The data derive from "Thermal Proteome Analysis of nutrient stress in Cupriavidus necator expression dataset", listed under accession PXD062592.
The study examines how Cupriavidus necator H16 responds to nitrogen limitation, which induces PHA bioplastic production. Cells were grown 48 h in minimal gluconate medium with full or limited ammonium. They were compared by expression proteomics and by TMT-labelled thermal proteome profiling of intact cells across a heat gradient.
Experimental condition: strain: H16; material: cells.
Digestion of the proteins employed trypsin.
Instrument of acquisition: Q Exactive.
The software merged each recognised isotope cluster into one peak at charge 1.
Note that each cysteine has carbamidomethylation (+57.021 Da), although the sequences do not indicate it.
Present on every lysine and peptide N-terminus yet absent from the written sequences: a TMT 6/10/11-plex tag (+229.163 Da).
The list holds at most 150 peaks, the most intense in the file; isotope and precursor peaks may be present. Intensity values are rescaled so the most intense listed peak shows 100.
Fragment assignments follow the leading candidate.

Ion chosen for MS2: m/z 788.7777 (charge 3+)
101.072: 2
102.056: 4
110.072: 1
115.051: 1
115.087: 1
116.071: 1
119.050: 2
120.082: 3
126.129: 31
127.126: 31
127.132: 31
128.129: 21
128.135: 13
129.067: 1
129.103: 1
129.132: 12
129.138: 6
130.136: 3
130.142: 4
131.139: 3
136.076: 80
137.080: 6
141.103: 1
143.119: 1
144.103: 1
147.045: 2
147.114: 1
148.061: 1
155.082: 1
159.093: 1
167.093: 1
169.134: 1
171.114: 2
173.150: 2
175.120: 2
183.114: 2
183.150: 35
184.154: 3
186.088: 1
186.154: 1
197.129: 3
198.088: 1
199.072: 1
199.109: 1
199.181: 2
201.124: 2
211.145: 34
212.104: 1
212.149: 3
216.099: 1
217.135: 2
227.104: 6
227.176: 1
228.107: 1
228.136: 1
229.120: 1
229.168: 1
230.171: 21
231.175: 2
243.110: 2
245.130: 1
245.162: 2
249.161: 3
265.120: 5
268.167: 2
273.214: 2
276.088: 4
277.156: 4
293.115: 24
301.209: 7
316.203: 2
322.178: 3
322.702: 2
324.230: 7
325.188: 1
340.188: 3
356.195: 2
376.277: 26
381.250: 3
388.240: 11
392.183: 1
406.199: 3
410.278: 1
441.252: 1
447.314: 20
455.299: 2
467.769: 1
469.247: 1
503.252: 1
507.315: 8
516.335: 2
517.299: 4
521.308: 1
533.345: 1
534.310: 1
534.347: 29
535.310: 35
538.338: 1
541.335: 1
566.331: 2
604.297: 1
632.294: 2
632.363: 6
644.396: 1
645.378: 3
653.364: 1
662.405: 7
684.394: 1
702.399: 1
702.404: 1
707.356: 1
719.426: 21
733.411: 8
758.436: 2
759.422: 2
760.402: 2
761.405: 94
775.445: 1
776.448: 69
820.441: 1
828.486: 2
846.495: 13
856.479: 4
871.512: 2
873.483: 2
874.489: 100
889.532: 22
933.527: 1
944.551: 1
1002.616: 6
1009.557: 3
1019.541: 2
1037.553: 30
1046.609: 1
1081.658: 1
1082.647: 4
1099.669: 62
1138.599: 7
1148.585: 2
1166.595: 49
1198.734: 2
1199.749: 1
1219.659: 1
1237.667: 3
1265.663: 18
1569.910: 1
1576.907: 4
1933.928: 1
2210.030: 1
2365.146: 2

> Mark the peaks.
376.277 (y1 +K), 447.314 (y2 +A), 534.347 (y3 +S), 662.405 (y4 +Q), 719.426 (y5 +G), 776.448 (y6 +G), 889.532 (y7 +L), 1002.616 (y8 +L), 1099.669 (y9 +P), 1198.734 (y10 +V), 301.209 (b1 +A), 388.240 (b2 +S), 535.310 (b3 +F), 632.363 (b4 +P), 761.405 (b5 +E), 874.489 (b6 +I), 1037.553 (b7 +Y), 1166.595 (b8 +E), 1265.663 (b9 +V), 516.335 (y3-H2O), 644.396 (y4-H2O), 645.378 (y4-NH3), 322.702 (y4-H2O++), 702.399 (y5-NH3), 758.436 (y6-H2O), 759.422 (y6-NH3), 1081.658 (y9-H2O), 1082.647 (y9-NH3), 541.335 (y9-H2O++), 517.299 (b3-H2O), 856.479 (b6-H2O), 1019.541 (b7-H2O), 1148.585 (b8-H2O), 273.214 (a1), 507.315 (a3), 733.411 (a5), 846.495 (a6), 1009.557 (a7), 1138.599 (a8), 1237.667 (a9), 115.051 (internal GG), 143.119 (internal LG-CO), 169.134 (internal VP-CO), 171.114 (internal LG), 183.150 (internal PL-CO), 186.088 (internal GQ), 197.129 (internal VP), 198.088 (internal QS-H2O), 199.109 (internal PE-CO), 199.181 (internal LL-CO), 201.124 (internal EV-CO), 211.145 (internal PL), 216.099 (internal QS), 217.135 (internal FP-CO), 227.104 (internal PE), 227.176 (internal LL), 228.136 (internal LGG), 229.120 (internal EV), 243.110 (internal GGQ), 245.130 (internal FP), 249.161 (internal IY-CO), 265.120 (internal YE-CO), 277.156 (internal IY), 293.115 (internal YE), 322.178 (internal PEI-H2O), 324.230 (internal PLL), 340.188 (internal PEI), 356.195 (internal LGGQ), 381.250 (internal PLLG), 392.183 (internal YEV), 406.199 (internal EIY), 503.252 (internal PEIY), 566.331 (internal PLLGGQ), 632.294 (internal PEIYE), 101.072 (immonium Q), 102.056 (immonium E), 120.082 (immonium F), 136.076 (immonium Y), 230.171 (cleaved tag), 126.129 (reporter), 127.126 (reporter), 127.132 (reporter), 128.129 (reporter), 128.135 (reporter), 129.132 (reporter), 129.138 (reporter), 130.136 (reporter), 130.142 (reporter), 131.139 (reporter), 137.080 (immonium Y isotope), 184.154 (internal PL-CO isotope), 212.149 (internal PL isotope), 228.107 (internal PE isotope), 231.175 (cleaved tag isotope)

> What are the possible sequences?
{"ASFPEIYEVPLLGGQSAK": "very strong"}